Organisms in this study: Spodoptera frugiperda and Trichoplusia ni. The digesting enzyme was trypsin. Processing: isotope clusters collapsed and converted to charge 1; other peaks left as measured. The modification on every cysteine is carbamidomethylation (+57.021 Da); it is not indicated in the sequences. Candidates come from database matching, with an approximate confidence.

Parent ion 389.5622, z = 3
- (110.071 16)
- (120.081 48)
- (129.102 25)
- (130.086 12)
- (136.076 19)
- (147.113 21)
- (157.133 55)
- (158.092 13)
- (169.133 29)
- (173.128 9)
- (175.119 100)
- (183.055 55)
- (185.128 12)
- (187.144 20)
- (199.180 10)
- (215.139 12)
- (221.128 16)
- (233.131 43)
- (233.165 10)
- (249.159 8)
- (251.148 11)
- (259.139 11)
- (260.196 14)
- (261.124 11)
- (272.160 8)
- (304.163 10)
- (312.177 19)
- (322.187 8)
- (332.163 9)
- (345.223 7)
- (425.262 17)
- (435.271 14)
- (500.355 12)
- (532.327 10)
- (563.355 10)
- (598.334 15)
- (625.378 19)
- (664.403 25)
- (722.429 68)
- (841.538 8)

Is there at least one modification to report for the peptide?
Yes, namely oxidation on M3.

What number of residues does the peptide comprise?
Length: 10 residues.

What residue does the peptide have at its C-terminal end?
R = arginine.

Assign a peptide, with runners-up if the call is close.
AIM[Oxidation]LPSIIHR, 99%

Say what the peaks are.
110.071 H immonium, 157.133 a2, 158.092 y1-NH3, 175.119 y1, 185.128 b2, 312.177 y2, 332.163 b3, 425.262 y3, 625.378 y5, 722.429 y6

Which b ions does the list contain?
b2 and b3.

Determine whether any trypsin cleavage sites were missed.
No site was missed.